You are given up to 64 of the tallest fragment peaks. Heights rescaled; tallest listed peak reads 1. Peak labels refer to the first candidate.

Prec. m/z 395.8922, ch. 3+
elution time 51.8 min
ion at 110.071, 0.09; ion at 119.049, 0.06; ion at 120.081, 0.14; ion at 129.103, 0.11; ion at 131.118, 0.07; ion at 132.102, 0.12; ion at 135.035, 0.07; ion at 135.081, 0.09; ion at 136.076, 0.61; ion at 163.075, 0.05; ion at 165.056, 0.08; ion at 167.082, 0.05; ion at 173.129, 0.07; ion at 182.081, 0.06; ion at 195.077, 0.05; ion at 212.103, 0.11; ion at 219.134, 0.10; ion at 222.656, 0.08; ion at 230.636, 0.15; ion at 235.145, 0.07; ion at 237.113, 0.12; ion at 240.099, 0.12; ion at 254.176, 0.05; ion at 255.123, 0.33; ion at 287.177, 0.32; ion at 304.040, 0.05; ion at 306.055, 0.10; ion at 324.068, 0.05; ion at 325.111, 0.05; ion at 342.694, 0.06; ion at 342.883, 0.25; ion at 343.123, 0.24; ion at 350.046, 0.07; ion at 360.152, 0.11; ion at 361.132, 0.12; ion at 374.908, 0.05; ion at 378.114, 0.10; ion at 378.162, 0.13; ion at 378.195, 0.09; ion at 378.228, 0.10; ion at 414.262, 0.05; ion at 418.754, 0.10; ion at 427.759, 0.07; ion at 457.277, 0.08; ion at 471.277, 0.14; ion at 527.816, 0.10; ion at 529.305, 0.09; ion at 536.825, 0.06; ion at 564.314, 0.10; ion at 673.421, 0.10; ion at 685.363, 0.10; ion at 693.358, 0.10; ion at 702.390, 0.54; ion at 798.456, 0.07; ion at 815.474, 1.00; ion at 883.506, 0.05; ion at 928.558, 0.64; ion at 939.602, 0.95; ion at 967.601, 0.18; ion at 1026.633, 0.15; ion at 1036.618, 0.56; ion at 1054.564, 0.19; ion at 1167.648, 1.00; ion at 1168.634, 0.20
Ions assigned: y1 132.10 | y3++ 222.66 | y4++ 287.18 | y5 702.39 | y6 815.47 | y7 928.56 | y8++ 529.31 | b8 1054.56 | y5-NH3 685.36 | y5-H2O++ 342.69 | b2-H2O 240.10
Leading candidate: QEILEERRL [confident, 99%]
Molecular formula: C50H88N16O17
Monoisotopic mass: 1184.6513 Da
Precursor mass error: +2.9 ppm
Matched intensity: 29%
Bonds covered: 7 of 8
Neutral mass: 1184.655 Da
Order not fixed by the main ion series: none

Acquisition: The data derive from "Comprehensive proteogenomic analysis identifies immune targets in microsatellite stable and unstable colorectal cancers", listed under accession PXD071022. Sample from Homo sapiens. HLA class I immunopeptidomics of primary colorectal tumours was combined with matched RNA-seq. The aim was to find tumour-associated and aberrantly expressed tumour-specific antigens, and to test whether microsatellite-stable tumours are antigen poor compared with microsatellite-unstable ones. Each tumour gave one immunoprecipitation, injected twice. Experimental condition: material: primary tumor tissue (colon); clinical group: colorectal signet ring cell carcinoma; extract: HLA class I peptides (W6/32 immunoprecipitation). Prep note: protease digestion skipped. Acquisition was done on Orbitrap Ascend.